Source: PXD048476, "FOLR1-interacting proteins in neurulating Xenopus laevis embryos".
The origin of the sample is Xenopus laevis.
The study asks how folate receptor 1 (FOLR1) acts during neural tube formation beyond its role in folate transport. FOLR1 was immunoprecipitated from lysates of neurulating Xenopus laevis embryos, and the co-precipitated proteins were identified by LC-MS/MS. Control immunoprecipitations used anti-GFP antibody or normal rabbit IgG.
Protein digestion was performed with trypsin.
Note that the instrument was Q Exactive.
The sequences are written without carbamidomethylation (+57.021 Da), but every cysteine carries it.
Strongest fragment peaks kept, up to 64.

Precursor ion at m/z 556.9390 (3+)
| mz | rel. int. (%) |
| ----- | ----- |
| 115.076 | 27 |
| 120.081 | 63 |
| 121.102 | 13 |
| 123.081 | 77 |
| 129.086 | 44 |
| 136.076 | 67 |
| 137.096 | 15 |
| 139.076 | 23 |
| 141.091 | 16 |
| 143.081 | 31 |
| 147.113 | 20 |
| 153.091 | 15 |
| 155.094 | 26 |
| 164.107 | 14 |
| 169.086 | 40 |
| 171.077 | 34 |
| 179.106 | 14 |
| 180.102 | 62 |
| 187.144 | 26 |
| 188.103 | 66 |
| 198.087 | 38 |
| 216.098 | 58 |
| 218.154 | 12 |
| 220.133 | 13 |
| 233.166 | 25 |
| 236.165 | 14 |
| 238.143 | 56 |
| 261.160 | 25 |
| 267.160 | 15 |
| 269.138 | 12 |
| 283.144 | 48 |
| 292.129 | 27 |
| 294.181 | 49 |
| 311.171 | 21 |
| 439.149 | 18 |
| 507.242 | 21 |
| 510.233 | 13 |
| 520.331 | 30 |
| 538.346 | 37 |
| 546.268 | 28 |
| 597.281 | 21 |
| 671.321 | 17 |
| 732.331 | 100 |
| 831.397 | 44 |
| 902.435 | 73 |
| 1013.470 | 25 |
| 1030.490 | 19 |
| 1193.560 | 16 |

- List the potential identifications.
  NTIFYQAVGEHDFK
Certainty: 99%

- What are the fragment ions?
  147.113 → y1
294.181 → y2
546.268 → y4
732.331 → y6
831.397 → y7
902.435 → y8
1030.490 → y9
1193.560 → y10
597.281 → y10++
216.098 → b2
1013.470 → y9-NH3
507.242 → y9-NH3++
198.087 → b2-H2O
311.171 → b3-H2O
188.103 → a2
233.166 → int IF-CO
261.160 → int IF
292.129 → int YQ
510.233 → int FYQA
120.081 → imm. F
136.076 → imm. Y

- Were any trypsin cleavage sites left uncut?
  No site was missed.